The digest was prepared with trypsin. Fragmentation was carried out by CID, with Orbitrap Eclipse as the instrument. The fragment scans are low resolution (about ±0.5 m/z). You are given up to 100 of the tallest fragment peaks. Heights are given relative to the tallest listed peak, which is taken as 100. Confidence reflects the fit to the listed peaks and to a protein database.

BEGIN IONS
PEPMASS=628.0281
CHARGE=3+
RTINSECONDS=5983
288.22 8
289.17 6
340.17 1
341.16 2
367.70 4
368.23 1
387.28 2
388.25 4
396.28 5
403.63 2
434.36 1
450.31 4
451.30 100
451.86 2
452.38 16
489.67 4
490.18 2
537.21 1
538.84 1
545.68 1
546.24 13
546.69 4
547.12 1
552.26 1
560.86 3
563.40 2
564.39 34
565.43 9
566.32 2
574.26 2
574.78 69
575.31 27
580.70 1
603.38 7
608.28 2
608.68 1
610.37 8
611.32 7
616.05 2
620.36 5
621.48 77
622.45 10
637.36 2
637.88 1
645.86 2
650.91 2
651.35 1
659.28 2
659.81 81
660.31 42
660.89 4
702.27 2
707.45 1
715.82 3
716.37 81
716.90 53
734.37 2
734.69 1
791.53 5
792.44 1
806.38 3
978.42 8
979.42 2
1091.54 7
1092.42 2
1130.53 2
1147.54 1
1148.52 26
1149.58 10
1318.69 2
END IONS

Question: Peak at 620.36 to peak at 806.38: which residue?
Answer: The separation is 186.02, consistent with tryptophan (W) at residue mass 186.08.

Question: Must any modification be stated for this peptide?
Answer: Yes, the following: a TMTpro tag on the N-terminus and a TMTpro tag on K11.

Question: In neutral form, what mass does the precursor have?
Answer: Neutral mass = 3 × (m/z − 1.00728) = 1881.062 Da.

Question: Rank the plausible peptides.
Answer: [TMTpro]-EWWGDLGIGLK[TMTpro]
Reliability: high
Not ruled out: none found

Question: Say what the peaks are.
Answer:
367.70,y4++
396.28,y5++
451.30,y1
489.67,b5++
546.24,b6++
564.39,y2
565.43,y2 M+1
574.78,b7++
603.38,y3-H2O
620.36,b2
621.48,y3
622.45,y3 M+1
659.81,b9++
716.37,b10++
734.37,y4
791.53,y5
792.44,y5 M+1
806.38,b3
978.42,b5
979.42,b5 M+1
1091.54,b6
1092.42,b6 M+1
1148.52,b7
1149.58,b7 M+1
1318.69,b9